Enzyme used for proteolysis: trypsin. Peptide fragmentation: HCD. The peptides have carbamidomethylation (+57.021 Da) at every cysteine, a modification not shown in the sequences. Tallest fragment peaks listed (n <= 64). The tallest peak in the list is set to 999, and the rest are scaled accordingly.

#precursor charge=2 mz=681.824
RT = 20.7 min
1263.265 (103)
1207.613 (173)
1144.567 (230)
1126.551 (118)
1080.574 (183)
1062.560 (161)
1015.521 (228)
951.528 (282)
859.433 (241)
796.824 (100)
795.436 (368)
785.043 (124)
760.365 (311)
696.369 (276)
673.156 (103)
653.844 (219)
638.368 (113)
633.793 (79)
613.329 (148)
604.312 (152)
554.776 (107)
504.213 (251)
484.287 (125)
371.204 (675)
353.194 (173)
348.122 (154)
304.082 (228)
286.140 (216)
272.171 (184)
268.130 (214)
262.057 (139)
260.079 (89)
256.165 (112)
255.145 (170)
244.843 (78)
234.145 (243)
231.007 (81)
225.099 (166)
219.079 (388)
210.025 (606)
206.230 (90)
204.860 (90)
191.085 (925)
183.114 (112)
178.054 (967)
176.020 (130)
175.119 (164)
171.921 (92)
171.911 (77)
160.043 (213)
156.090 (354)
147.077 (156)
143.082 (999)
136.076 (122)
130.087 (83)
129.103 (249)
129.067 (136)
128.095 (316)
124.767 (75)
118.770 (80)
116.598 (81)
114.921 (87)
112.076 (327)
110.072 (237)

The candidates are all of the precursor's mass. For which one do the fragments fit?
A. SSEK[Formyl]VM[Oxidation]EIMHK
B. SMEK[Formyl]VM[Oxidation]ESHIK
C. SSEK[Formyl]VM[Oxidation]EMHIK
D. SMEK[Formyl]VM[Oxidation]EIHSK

D. Looking at matched b and y ions, we get 0 for A, 9 for B, 0 for C and 11 for D.

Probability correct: 90%
Labelled peaks: imm(H) 110.072, y1-H2O 129.103, y1-NH3 130.087, a2 191.085, b2 219.079, y2 234.145, b3 348.122, y3-H2O 353.194, y3 371.204, y4 484.287, b4 504.213, y5 613.329, y6-CH4SO 696.369, y6 760.365, y7-CH4SO 795.436, y7 859.433, y8-CH4SO 951.528, y8 1015.521, y9-CH4SO 1080.574, y9-H2O 1126.551, y9 1144.567